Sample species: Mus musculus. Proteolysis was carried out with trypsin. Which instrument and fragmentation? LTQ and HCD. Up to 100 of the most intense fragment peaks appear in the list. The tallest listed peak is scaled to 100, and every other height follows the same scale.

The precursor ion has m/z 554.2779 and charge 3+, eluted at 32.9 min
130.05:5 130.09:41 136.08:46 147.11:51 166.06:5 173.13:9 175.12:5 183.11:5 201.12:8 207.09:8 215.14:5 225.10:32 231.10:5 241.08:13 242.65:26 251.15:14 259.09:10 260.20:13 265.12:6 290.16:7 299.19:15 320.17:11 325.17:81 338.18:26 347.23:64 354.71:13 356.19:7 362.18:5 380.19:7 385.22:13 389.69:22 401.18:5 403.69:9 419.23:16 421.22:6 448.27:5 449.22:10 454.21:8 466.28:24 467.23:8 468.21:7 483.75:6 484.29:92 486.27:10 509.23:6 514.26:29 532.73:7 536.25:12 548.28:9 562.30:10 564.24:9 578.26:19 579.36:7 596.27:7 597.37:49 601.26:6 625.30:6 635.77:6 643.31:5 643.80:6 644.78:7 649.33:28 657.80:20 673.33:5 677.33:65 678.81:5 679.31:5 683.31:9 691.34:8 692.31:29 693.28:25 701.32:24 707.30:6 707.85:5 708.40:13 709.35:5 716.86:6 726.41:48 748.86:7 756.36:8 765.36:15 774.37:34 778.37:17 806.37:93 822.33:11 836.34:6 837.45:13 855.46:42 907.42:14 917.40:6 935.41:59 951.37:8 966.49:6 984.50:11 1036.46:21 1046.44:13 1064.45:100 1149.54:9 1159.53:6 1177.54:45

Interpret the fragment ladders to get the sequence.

The 3+ precursor ion, m/z 554.2779, has neutral mass 1659.812 Da.

In the y series, reading runs from the C-terminus and begins at water plus a proton (19.018):
y1 147.11: +128.09 = K
y2 260.20: +113.09 = L/I
y3 347.23: +87.03 = S
y4 484.29: +137.06 = H
y5 597.37: +113.08 = L/I
y6 726.41: +129.04 = E
y7 855.46: +129.05 = E
y8 984.50: +129.04 = E
End of the y ladder to MH+: 676.32 = a gap, left open

b series | from N-terminus | start H+ (1.007):
b 385.22: +384.21 = a gap, left open
b 514.26: +129.04 = E
b 677.33: +163.07 = Y
b 806.37: +129.04 = E
b 935.41: +129.04 = E
b 1064.45: +129.04 = E
b 1177.54: +113.09 = L/I

So far the sequence reads [gap 384.21]EYEEELHSLK, with masses in place of the unread parts. Read L as L or I.

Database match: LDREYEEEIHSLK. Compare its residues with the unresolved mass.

384.21: LDR, 384.212 by calculation
Total: 1659.810 Da calculated, 1659.812 Da from the precursor.

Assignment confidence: 99%
Fragment matches: 1064.45 -> b8; 806.37 -> b6; 484.29 -> y4; 677.33 -> b5; 347.23 -> y3; 935.41 -> b7; 147.11 -> y1; 597.37 -> y5; 726.41 -> y6; 136.08 -> imm(Y); 1177.54 -> b9; 855.46 -> y7; 130.09 -> y1-NH3; 774.37 -> y12++; 225.10 -> int. HS; 692.31 -> b11-H2O++; 514.26 -> b4; 649.33 -> a5; 242.65 -> y4++; 338.18 -> int. IHS; 466.28 -> y4-H2O; 701.32 -> b11++; 1036.46 -> a8; 657.80 -> b10++; 578.26 -> int. REYE; 778.37 -> a6; 419.23 -> y7-H2O++; 299.19 -> y5++; 765.36 -> y12-H2O++; 251.15 -> int. IH; 907.42 -> a7; 837.45 -> y7-H2O; 354.71 -> y6-H2O++; 241.08 -> int. EE-H2O; 708.40 -> y6-H2O; 260.20 -> y2; 385.22 -> b3; 1046.44 -> b8-H2O; 984.50 -> y8; 320.17 -> int. IHS-H2O; 449.22 -> int. REY; 486.27 -> a4; 259.09 -> int. EE; 403.69 -> b6++; 548.28 -> parent-H2O+++; 564.24 -> int. DREY; 1149.54 -> a9; 467.23 -> int. EIHS; 207.09 -> int. HS-H2O; 201.12 -> a2; 579.36 -> y5-H2O; 468.21 -> b7++; 748.86 -> b12-H2O++; 380.19 -> int. EIH; 532.73 -> b8++; 483.75 -> y8-H2O++; 1159.53 -> b9-H2O; 716.86 -> y11++; 966.49 -> y8-H2O; 917.40 -> b7-H2O; 509.23 -> int. EEIH; 401.18 -> int. DRE; 231.10 -> int. EE-CO; 362.18 -> int. EIH-H2O; 707.85 -> y11-H2O++